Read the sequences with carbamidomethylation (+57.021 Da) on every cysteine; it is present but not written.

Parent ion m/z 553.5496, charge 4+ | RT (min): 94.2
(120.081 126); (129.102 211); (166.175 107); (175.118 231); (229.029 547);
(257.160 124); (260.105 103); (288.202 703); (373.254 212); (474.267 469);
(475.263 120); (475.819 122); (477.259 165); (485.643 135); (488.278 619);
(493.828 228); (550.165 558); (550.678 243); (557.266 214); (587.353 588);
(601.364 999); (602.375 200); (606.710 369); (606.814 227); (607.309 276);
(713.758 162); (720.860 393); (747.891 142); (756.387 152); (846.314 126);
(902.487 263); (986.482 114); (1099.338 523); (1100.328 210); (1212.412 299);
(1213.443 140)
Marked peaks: 175.118: y1 +R; 288.202: y2 +I; 474.267: y4 +AD; 587.353: y5 +L; 477.259: b9^2; 557.266: b10^2 +C; 606.814: b11^2 +V; 720.860: b13^2 +ID; 756.387: b14^2 +A
Top hit: KGPGKQEEVCVIDALLADIR, probability 90%
Mods: only the fixed ones
Elemental formula: C95H163N27O31S
Theoretical neutral mass: 2210.1729 Da
Intensity explained: 30%
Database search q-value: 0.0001
From protein: Inverted formin-2 (INF2, Q27J81)
Observed mass: 2210.169 Da

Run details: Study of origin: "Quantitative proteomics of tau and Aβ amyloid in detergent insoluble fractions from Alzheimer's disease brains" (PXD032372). The sample under study is from Homo sapiens. The sample: material: frontal cortex; clinical group: Alzheimer's disease. The protease here was Lys-N. Fragmentation: HCD; instrument: Orbitrap Eclipse.